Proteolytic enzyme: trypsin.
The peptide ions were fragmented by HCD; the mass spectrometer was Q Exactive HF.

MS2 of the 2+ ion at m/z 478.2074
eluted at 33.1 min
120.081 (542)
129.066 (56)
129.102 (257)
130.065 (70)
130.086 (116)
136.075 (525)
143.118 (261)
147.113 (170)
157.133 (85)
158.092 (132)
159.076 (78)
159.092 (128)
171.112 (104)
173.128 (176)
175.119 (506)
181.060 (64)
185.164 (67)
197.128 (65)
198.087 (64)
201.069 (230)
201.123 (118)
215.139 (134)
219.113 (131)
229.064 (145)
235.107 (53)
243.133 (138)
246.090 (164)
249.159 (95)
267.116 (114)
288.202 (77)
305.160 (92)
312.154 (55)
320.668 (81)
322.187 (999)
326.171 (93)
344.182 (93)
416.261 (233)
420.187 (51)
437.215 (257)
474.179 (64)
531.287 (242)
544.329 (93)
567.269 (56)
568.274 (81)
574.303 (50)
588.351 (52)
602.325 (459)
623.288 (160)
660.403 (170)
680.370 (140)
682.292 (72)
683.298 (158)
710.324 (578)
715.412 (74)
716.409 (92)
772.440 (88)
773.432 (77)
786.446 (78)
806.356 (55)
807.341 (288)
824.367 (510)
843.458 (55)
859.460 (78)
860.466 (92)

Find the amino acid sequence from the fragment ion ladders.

Converting the precursor at m/z 478.2074 (2+) to neutral mass gives 954.400 Da.

y ions read from the C-terminal end; the starting point is water plus a proton (19.018):
y1 175.119: +156.101 = R
y2 322.187: +147.068 = F
y3 437.215: +115.028 = D
y4 623.288: +186.073 = W
y5 710.324: +87.036 = S
y6 824.367: +114.043 = N
From the final y ion to the whole peptide (MH+): 131.04 = M

The assignment is MNSWDFR, and calculation gives its mass as 954.402 Da.

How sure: 99%
Identified fragments: 175.119 y1; 322.187 y2; 437.215 y3; 623.288 y4; 710.324 y5; 824.367 y6; 246.090 b2; 158.092 y1-NH3; 305.160 y2-NH3; 420.187 y3-NH3; 806.356 y6-H2O; 807.341 y6-NH3; 229.064 b2-NH3; 120.081 F immonium; 159.092 W immonium